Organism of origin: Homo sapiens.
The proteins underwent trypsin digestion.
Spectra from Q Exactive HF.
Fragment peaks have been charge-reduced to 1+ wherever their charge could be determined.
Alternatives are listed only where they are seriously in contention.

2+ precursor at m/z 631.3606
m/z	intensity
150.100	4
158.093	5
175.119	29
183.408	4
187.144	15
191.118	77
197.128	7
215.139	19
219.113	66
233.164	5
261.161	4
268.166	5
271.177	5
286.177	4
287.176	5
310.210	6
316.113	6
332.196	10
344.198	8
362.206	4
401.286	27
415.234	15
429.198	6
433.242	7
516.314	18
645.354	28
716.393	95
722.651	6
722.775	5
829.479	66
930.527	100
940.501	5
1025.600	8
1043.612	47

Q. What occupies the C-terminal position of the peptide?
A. Arginine, written R.

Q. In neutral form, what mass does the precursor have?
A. 1260.707 Da; that is (m/z − 1.00728) times 2.

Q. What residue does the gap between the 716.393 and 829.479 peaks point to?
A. The peaks are 113.086 apart, matching leucine or isoleucine (L/I) with residue mass 113.084.

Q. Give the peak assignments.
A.
- 175.119: y1+ +R
- 401.286: y3+ +IL
- 516.314: y4+ +D
- 645.354: y5+ +E
- 716.393: y6+ +A
- 829.479: y7+ +L
- 930.527: y8+ +T
- 1043.612: y9+ +L
- 219.113: b2+ +AF
- 332.196: b3+ +L
- 433.242: b4+ +T
- 158.093: y1-NH3+
- 271.177: y2-NH3+
- 1025.600: y9-H2O+
- 415.234: b4-H2O+
- 191.118: a2+
- 187.144: int LT-CO
- 197.128: int LT-H2O
- 215.139: int LT
- 233.164: int FL-CO
- 261.161: int FL
- 268.166: int TLA-H2O
- 286.177: int TLA
- 316.113: int AED
- 344.198: int FLT-H2O
- 362.206: int FLT
- 429.198: int LAED

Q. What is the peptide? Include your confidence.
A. AFLTLAEDILR, probability 99%

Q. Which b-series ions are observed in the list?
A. b2, b3 and b4.